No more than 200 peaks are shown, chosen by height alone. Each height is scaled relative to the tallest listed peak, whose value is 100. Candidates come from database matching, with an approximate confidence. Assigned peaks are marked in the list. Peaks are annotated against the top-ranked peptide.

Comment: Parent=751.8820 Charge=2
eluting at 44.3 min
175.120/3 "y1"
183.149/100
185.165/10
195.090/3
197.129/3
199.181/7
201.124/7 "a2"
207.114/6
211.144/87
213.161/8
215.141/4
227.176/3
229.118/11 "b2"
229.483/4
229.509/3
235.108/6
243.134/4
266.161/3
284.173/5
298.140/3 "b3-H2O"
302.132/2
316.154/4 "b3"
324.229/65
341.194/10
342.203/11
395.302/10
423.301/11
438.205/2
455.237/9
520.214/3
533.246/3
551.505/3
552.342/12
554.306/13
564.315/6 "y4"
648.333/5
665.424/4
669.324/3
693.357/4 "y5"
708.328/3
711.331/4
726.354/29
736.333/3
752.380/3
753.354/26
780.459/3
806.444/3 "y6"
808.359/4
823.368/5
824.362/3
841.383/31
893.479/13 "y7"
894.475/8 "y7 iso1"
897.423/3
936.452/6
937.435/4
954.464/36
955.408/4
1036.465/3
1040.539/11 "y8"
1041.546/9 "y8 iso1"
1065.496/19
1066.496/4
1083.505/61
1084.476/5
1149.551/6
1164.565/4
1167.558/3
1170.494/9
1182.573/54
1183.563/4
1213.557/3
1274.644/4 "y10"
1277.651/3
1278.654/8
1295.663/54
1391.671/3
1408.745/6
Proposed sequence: LDSFFSLEFLER - probable
Mods: none | Formula: C71H103N15O21 | Error: +2.8 ppm | Cleavages seen: 8 of 11

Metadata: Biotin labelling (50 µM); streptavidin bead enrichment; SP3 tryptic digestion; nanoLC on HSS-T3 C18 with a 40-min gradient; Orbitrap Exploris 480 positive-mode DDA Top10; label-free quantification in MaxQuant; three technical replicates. The sample: organism: Plasmodium falciparum; strain: NF54; extract: streptavidin pull-down of biotinylated proteins; method: nanoLC-MS/MS Orbitrap Exploris 480 DDA positive mode. The enzyme used for digestion was trypsin. Precursors were fragmented using HCD.